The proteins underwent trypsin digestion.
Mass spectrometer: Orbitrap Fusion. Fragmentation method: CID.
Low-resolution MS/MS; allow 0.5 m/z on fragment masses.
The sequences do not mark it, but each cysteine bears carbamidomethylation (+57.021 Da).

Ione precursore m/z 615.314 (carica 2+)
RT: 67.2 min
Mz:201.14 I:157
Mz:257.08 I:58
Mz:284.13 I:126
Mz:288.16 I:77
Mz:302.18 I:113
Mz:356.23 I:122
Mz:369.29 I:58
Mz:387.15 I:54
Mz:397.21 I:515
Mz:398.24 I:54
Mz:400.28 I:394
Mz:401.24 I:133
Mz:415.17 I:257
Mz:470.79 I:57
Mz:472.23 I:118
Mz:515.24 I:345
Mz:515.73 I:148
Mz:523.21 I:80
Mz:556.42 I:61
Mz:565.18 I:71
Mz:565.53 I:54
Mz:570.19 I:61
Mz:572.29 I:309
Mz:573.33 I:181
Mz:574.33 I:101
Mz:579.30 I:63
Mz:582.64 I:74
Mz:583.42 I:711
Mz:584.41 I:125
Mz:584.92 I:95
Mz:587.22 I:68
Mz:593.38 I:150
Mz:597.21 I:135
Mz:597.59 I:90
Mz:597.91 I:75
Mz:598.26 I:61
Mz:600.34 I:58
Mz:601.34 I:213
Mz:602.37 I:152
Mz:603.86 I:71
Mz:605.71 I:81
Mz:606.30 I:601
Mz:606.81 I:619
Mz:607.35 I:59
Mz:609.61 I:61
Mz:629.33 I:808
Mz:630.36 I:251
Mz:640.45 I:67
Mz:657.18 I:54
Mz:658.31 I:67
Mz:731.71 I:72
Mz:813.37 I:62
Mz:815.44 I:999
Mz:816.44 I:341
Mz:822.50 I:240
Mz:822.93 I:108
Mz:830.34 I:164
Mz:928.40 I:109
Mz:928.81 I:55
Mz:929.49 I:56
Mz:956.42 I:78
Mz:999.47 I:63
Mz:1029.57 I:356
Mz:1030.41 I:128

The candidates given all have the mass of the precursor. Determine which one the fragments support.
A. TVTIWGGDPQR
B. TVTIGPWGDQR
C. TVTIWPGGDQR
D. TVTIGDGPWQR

A - TVTIWGGDPQR.

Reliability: 99%
Annotated peaks: y7 815.44 | y6 629.33 | b5-H2O 583.42 | p-H2O 2+ 606.30 | b4-H2O 397.21 | y3 400.28 | y9 1029.57 | y4 515.24 | y7 13C 816.44 | y5 572.29 | b4 415.17 | y6 13C 630.36 | b5 601.34 | b8 830.34 | b2 201.14 | y9 2+ 515.73 | y3 13C 401.24 | y9 13C 1030.41 | b3-H2O 284.13 | b5-H2O 13C 584.41 | b3 302.18 | y8 928.40 | b6-H2O 640.45 | b6 658.31